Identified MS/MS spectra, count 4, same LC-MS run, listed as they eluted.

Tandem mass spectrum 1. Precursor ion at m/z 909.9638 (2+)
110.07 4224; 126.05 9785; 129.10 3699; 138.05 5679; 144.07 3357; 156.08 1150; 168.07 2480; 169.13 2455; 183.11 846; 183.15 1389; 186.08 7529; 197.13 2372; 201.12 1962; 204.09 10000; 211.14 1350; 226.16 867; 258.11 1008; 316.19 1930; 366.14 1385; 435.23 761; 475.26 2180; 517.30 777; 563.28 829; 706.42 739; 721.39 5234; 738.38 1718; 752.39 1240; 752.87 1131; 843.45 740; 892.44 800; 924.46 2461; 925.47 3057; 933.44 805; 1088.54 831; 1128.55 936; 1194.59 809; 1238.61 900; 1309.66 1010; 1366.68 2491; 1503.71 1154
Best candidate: SPVNTRNNNQIAGHPLS
Match probability: 90%
Close rivals: -
Matched intensity: 18%
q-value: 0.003
Neutral mass: 1817.913 Da
Order not fixed by the main ion series: S1-Q10, P15-S17
Peak labels: 316.19 (y3), 563.28 (b10^2), 1238.61 (b11), 1309.66 (b12), 1366.68 (b13), 1503.71 (b14), 752.39 (b14^2), 201.12 (y2-18), 435.23 (y4-18), 110.07 (imm H)

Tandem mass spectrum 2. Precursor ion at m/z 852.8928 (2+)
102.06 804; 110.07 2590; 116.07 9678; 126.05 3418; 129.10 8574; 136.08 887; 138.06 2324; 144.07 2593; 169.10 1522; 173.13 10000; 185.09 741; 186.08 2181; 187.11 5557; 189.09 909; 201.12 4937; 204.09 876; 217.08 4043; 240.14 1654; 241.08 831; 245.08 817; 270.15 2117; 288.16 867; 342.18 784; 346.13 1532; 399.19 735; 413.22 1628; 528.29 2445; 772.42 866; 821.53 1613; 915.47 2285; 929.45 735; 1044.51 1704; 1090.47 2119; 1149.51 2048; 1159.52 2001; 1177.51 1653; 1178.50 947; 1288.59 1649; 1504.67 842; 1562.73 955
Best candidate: SLSEEDEGSRSPPFAP
Match probability: 99%
Close rivals: -
Matched intensity: 67%
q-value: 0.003
Neutral mass: 1703.771 Da
Order not fixed by the main ion series: S1-L2, G8-R10, P12-F14
Peak labels: 116.07 (y1), 187.11 (y2), 528.29 (y5), 915.47 (y9), 1044.51 (y10), 1159.52 (y11), 1288.59 (y12), 1504.67 (y14), 201.12 (b2), 288.16 (b3), 1090.47 (b10), 1177.51 (b11), 169.10 (y2-18), 413.22 (y4-18), 270.15 (b3-18), 399.19 (b4-18), 173.13 (a2), 1149.51 (a11), 185.09 (SP internal), 189.09 (SE-28 internal), 217.08 (SE internal), 245.08 (ED internal), 342.18 (PPF internal), 346.13 (SEE internal), 102.06 (imm E)

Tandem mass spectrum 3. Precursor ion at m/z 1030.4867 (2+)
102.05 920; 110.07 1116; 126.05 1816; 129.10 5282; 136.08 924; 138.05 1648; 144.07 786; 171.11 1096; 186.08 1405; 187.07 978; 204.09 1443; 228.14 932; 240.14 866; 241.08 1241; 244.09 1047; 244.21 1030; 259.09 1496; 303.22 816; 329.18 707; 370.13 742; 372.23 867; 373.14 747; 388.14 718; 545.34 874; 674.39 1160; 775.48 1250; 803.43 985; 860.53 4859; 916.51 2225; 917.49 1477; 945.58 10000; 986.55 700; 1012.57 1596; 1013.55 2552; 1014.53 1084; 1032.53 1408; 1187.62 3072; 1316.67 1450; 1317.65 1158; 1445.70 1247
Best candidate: LGGEEEEEGVDLEELERK
Match probability: 99%
Close rivals: -
Matched intensity: 34%
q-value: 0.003
Neutral mass: 2058.959 Da
Order not fixed by the main ion series: L1-G2, G9-D11, L15-E16, R17-K18
Peak labels: 303.22 (y2), 545.34 (y4), 674.39 (y5), 803.43 (y6), 916.51 (y7), 1187.62 (y10), 1316.67 (y11), 171.11 (b2), 228.14 (b3), 129.10 (y1-18), 244.09 (GGE internal), 370.13 (EEE-18 internal), 373.14 (GGEE internal), 388.14 (EEE internal), 102.05 (imm E)

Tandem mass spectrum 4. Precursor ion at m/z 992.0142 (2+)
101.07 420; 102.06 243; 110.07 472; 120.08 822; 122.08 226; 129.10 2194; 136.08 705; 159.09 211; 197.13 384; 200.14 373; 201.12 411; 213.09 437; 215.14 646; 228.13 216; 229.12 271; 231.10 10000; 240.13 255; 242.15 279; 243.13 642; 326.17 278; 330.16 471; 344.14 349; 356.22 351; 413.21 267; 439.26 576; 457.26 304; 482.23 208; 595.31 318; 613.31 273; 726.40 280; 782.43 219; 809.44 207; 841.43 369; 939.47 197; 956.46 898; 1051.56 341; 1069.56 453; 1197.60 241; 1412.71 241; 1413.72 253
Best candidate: ELLTPDLSSLLDDIQVPD
Match probability: 90%
Close rivals: -
Matched intensity: 68%
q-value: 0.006
Neutral mass: 1982.014 Da
Order not fixed by the main ion series: E1-L2, P5-L7, S8-D13, I14-Q15, P17-D18
Peak labels: 231.10 (y2), 330.16 (y3), 243.13 (b2), 356.22 (b3), 457.26 (b4), 782.43 (b7), 1412.71 (b13), 213.09 (y2-18), 439.26 (b4-18), 1051.56 (b10-18), 102.06 (a1), 215.14 (a2), 197.13 (VP internal), 200.14 (QV-28 internal), 201.12 (LS internal), 228.13 (QV internal), 229.12 (DL internal), 242.15 (IQ internal), 326.17 (PDL internal), 344.14 (LDD internal), 413.21 (PDLS internal), 101.07 (imm Q), 1413.72 (b13 M+1)

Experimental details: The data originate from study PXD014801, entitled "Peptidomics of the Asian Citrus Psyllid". Sample source (organism): Diaphorina citri. The study develops methods to extract endogenous peptides from the Asian citrus psyllid, the insect vector of the bacteria causing Huanglongbing, and describes its native peptidome with a focus on candidate neuropeptides. Phenol, chloroform/methanol and TCA/acetone extraction methods were compared. Protease: none. MS used: Orbitrap Fusion Lumos.